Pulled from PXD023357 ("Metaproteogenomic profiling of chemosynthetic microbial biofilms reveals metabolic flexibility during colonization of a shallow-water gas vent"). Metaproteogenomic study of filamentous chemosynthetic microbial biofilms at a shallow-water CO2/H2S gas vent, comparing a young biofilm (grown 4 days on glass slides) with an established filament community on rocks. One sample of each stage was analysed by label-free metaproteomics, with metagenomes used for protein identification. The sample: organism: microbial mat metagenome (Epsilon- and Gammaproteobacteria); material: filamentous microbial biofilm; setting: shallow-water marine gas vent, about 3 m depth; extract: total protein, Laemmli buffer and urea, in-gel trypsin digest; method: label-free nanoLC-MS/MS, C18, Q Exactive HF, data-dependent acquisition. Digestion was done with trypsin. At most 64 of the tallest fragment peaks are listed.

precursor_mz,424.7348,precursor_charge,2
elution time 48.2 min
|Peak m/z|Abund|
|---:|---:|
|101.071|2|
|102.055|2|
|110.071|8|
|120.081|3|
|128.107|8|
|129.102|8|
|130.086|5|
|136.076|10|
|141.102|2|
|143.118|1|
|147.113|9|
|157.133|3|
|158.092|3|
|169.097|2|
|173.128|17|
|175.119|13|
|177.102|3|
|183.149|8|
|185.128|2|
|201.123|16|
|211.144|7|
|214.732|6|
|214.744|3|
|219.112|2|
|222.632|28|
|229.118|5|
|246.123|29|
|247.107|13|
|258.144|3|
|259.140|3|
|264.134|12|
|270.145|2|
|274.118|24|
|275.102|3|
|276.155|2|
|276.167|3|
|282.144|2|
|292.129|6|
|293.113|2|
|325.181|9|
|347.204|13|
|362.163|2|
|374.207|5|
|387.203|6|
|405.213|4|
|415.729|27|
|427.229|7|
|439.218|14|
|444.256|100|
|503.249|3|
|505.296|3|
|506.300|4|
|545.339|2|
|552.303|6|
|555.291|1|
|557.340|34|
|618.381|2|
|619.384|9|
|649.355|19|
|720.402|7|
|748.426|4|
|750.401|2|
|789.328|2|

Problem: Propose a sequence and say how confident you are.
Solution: QYLPATR
Posterior probability: 99%
Alternative assignments: n/a

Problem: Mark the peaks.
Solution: a1 at 101.07, Imm-Y at 136.08, internal-PA-CO at 141.10, y1-NH3 at 158.09, internal-PA at 169.10, y1 at 175.12, internal-LP-CO at 183.15, internal-LP at 211.14, y4++ at 222.63, y2-NH3 at 259.14, a2 at 264.13, internal-PAT at 270.15, b2-H2O at 274.12, b2-NH3 at 275.10, y2 at 276.17, b2 at 292.13, y3 at 347.20, internal-YLP at 374.21, b3-H2O at 387.20, b3 at 405.21, p-H2O++ at 415.73, y4-NH3 at 427.23, y4 at 444.26, b5-H2O at 555.29, y5 at 557.34, y6 at 720.40

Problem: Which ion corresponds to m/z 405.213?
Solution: Ion: b3. m/z: 405.213. Corresponds to the first 3 residues (QYL), charge 1+.

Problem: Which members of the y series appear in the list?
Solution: y1, y2, y3, y4, y5 and y6.

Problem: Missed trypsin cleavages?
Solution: Count: 0.